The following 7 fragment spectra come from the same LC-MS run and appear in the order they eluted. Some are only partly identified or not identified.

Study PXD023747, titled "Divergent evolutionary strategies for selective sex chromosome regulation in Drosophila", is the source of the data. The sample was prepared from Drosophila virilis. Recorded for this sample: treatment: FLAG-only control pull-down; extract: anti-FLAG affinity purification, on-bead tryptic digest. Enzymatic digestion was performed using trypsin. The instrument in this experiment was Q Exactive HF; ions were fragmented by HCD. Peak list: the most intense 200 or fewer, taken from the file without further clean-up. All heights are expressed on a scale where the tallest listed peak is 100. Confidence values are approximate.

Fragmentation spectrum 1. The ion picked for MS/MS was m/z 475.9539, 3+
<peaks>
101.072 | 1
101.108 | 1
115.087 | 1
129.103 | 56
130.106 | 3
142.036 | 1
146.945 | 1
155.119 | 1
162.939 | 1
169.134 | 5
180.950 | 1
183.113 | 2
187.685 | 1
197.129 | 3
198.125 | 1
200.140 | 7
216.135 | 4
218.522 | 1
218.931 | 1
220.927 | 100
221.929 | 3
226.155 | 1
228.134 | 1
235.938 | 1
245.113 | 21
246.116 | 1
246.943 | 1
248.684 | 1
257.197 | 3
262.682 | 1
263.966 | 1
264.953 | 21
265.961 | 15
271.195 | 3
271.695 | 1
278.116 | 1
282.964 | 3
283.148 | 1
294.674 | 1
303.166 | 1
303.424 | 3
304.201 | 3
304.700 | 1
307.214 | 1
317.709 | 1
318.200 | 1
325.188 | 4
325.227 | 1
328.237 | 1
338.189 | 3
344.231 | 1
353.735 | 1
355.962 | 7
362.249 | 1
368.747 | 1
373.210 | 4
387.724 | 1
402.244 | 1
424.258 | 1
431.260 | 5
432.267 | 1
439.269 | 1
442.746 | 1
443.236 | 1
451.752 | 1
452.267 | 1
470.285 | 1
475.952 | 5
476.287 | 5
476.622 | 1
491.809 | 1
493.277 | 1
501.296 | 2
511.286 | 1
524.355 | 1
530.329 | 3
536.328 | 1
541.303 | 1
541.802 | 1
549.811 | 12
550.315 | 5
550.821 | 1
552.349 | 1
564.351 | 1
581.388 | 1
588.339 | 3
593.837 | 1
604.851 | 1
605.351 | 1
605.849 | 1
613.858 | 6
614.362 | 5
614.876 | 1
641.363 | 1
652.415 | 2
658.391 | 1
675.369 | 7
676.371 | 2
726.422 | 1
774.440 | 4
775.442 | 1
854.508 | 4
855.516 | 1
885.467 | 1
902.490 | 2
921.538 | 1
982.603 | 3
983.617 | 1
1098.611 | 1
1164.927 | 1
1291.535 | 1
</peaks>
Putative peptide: AKKPVQVSSKKPE (0.99)
Calculated mass: 1424.8351 Da
Backbone bonds with an ion: 9 of 12
Protein's organism: Drosophila virilis
Peak annotations: {"245.113": "y2", "549.811": "y10++", "675.369": "y6", "200.140": "b2", "613.858": "y11++", "550.315": "y10++ iso1", "475.952": "p+++", "614.362": "y11++ iso1", "431.260": "int(SSKK)", "476.287": "p+++ iso1", "325.188": "int(PVQ)", "373.210": "y3", "774.440": "y7", "338.189": "y6++", "588.339": "y5", "652.415": "b6", "183.113": "b2-NH3", "676.371": "y6 iso1", "501.296": "y4", "902.490": "y8", "605.351": "y11-NH3++", "303.166": "int(SSK)", "541.303": "y10-NH3++", "476.622": "p+++ iso2", "424.258": "int(PVQV)", "246.116": "y2 iso1", "443.236": "y8-NH3++", "550.821": "y10++ iso2", "344.231": "int(SKK)", "318.200": "b6-NH3++", "101.072": "immonium Q", "605.849": "y11-NH3++ iso1", "387.724": "y7++", "604.851": "y11-H2O++", "885.467": "y8-NH3", "775.442": "y7 iso1", "325.227": "int(KPV)", "432.267": "int(SSKK) iso1", "470.285": "p-NH3+++", "101.108": "immonium K", "451.752": "y8++", "524.355": "b5", "1098.611": "y10", "442.746": "y8-H2O++", "511.286": "int(PVQVS)", "541.802": "y10-NH3++ iso1", "328.237": "b3", "294.674": "y5++", "317.709": "b6-H2O++", "262.682": "b5++"}

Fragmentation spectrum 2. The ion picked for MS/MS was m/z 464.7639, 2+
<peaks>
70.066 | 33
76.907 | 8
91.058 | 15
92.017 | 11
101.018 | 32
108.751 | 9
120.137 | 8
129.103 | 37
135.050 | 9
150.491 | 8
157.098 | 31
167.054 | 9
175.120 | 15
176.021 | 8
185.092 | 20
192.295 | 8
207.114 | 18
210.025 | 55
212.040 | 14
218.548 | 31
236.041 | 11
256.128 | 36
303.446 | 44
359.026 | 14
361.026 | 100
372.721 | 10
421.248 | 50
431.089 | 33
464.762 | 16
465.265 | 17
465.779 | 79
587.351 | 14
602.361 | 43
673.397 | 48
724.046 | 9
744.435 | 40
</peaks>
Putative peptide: SPAAGLKER (0.90)
Calculated mass: 927.5138 Da
Backbone bonds with an ion: 5 of 8
Protein's organism: Drosophila virilis
Peak annotations: {"421.248": "y8++", "673.397": "y6", "602.361": "y5", "744.435": "y7", "256.128": "b3", "70.066": "immonium P", "157.098": "a2", "185.092": "b2", "465.265": "p++ iso1", "464.762": "p++", "175.120": "y1", "372.721": "y7++"}

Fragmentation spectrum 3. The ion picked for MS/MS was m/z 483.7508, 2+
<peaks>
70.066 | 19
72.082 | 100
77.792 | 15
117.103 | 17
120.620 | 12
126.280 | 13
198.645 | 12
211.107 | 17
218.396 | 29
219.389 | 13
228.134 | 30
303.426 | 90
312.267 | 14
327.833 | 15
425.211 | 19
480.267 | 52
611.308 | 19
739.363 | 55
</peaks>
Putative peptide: VQQMPHAR (0.85)
Calculated mass: 965.4865 Da
Backbone bonds with an ion: 3 of 7
Protein's organism: Drosophila virilis
Peak annotations: {"72.082": "immonium V", "739.363": "y6", "480.267": "y4", "228.134": "b2", "70.066": "immonium P", "611.308": "y5", "211.107": "b2-NH3"}

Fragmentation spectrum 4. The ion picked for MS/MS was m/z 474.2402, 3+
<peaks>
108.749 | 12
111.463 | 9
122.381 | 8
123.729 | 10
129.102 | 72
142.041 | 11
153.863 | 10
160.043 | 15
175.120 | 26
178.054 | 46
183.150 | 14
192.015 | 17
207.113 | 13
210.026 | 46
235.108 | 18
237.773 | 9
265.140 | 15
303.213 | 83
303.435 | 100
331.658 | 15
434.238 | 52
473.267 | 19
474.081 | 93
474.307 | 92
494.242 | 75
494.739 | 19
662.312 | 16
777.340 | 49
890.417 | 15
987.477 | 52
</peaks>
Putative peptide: KSFAPLDDEDKR (0.99)
Calculated mass: 1419.6994 Da
Backbone bonds with an ion: 6 of 11
Protein's organism: Drosophila virilis
Peak annotations: {"303.213": "y2", "494.242": "y8++", "434.238": "b4", "987.477": "y8", "777.340": "y6", "175.120": "y1", "494.739": "y8++ iso1", "235.108": "int(SF)", "662.312": "y5", "890.417": "y7", "265.140": "y4-H2O++", "331.658": "y5++", "207.113": "int(SF-CO)"}

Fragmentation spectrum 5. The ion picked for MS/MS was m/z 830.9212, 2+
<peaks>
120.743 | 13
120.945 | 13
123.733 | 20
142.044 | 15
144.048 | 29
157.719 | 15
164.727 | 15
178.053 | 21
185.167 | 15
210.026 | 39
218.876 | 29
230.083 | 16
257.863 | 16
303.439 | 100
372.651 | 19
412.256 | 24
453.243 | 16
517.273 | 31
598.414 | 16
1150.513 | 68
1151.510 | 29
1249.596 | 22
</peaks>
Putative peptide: VLAQVSC(cam)DIGTPSSAR (0.60)
Peak annotations: {"1150.513": "y11", "517.273": "y5", "1151.510": "y11 iso1", "412.256": "b4", "1249.596": "y12", "185.167": "a2"}

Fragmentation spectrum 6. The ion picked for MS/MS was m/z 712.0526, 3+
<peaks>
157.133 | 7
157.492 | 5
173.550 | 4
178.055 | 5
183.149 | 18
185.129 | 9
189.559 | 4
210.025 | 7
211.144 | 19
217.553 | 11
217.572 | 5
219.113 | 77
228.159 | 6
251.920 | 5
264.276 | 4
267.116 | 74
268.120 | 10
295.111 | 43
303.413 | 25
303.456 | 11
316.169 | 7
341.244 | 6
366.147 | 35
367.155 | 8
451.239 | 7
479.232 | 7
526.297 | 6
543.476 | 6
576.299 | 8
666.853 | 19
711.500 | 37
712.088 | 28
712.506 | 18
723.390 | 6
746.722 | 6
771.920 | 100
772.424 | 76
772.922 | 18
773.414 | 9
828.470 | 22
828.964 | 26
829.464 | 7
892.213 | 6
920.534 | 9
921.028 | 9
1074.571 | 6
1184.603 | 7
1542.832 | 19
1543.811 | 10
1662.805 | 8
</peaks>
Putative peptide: YMAILPLMQQQKIEQTAK (0.90)
Calculated mass: 2133.1326 Da
Backbone bonds with an ion: 7 of 17
Protein's organism: Drosophila virilis
Peak annotations: {"771.920": "y13++", "772.424": "y13++ iso1", "267.116": "a2", "295.111": "b2", "366.147": "b3", "828.470": "y14++", "666.853": "y11++", "1542.832": "y13", "211.144": "int(LP)", "772.922": "y13++ iso2", "183.149": "int(LP-CO)", "268.120": "a2 iso1", "920.534": "y16++", "185.129": "int(AI)", "921.028": "y16++ iso1", "576.299": "y5", "479.232": "b4", "157.133": "int(AI-CO)", "451.239": "a4", "316.169": "int(MAI)", "723.390": "b12++"}

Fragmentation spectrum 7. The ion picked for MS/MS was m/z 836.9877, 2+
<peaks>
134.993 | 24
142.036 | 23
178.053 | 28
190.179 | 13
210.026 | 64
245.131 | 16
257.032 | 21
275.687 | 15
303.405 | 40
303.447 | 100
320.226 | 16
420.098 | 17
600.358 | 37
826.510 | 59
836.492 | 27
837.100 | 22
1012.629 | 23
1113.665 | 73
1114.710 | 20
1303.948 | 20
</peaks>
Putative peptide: IMTTITSVLLPTLNR (0.90)
Calculated mass: 1671.9593 Da
Backbone bonds with an ion: 5 of 14
Protein's organism: Drosophila virilis
Peak annotations: {"1113.665": "y10", "826.510": "y7", "600.358": "y5", "1012.629": "y9", "245.131": "b2"}